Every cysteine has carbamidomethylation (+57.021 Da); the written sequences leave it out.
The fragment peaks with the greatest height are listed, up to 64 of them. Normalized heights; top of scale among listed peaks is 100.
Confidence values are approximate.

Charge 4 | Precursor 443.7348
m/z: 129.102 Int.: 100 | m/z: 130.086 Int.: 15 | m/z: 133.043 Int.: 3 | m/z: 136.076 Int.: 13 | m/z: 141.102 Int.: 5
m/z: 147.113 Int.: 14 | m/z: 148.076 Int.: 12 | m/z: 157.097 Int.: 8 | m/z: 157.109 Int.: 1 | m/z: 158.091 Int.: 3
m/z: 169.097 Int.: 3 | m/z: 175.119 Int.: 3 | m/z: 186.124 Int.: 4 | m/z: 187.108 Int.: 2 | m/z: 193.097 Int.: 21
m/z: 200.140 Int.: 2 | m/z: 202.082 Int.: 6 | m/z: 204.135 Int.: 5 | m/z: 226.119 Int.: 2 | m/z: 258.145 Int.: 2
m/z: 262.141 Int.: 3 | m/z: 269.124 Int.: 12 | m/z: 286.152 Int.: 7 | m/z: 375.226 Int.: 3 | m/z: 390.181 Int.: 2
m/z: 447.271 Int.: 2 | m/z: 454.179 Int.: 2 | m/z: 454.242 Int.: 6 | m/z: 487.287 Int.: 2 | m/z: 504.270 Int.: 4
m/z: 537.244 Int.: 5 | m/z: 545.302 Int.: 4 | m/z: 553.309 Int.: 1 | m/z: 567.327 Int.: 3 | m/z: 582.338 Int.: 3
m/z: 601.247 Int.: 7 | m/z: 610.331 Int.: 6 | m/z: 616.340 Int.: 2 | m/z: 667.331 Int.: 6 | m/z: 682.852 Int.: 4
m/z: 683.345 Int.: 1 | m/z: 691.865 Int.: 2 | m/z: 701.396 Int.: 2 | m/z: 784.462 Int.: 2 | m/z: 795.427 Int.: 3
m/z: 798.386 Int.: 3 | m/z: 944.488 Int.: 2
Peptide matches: unassigned
Measured neutral mass: 1770.910 Da

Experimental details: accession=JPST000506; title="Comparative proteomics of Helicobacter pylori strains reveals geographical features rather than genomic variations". Sample details: organism: Helicobacter pylori. Digestion enzyme: trypsin.